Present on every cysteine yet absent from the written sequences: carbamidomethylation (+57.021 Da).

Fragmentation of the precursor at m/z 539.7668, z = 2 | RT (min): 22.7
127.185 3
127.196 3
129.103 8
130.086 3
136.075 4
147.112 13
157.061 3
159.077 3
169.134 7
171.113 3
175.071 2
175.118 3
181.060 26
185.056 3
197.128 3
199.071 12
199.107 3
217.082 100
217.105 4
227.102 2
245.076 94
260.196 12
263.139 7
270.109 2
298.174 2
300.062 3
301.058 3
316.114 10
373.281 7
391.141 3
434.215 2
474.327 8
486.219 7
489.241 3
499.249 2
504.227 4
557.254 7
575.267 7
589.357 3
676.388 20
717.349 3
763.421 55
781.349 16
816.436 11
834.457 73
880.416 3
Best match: DEASSDTLLK
Est. probability: 99%
PTMs: none
Elemental formula: C44H75N11O20
Monoisotopic mass: 1077.5190 Da
Explained intensity: 72%
Backbone bonds with an ion: 8 of 9
Protein: Spectrin beta chain, non-erythrocytic 1 (SPTBN1, A0A2B4S1Q1)
Protein positions: 345-354
Neutral mass: 1077.519 Da
Residues the ladder does not order: D1-E2
Peak assignments: 147.112 y1, 260.196 y2, 373.281 y3, 474.327 y4, 589.357 y5, 676.388 y6, 763.421 y7, 834.457 y8, 245.076 b2, 316.114 b3, 129.103 y1-H2O, 130.086 y1-NH3, 217.082 a2, 157.061 internal SS-H2O, 159.077 internal AS, 175.071 internal SS

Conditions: The proteins underwent trypsin digestion. Fragmented using HCD.